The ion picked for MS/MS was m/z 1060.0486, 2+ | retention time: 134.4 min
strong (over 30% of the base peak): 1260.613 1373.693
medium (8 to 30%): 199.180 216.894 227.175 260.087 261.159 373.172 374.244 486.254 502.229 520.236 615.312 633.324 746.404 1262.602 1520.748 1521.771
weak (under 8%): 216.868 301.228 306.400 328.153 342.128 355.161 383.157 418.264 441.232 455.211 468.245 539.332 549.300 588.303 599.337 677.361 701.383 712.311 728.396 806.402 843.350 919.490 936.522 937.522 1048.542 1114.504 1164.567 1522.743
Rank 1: LLSGDLFLPDEIEQMTGIK - 99%
Modified residues: none
Calculated mass: 2118.0919 Da
Precursor mass error: -4.3 ppm
Cleavages seen: 11 of 18
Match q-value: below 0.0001
Protein match: Bifunctional ligase/repressor BirA (birA, A0AAX1K3C0)
Position in protein: 58-76
Taxon: Streptococcus mutans
Identified fragments: 1260.613 y(11), 1373.693 y(12), 199.180 a(2), 486.254 b(5), 1520.748 y(13), 373.172 internal-LSGD, 227.175 b(2), 260.087 internal-SGD, 746.404 b(7), 261.159 internal-LF, 374.244 internal-LFL, 502.229 internal-IEQM, 806.402 y(7), 677.361 y(6), 468.245 b(5)-H2O, 599.337 b(6), 418.264 y(4), 1048.542 y(9), 728.396 b(7)-H2O, 455.211 internal-LPDE, 919.490 y(8), 342.128 internal-PDE, 712.311 internal-PDEIEQ, 549.300 y(5)

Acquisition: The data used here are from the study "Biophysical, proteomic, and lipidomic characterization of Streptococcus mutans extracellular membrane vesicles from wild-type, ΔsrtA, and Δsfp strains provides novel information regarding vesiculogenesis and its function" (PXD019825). This sample is of Streptococcus mutans serotype C origin. Protein cleavage by trypsin. Data acquired on Q Exactive HF.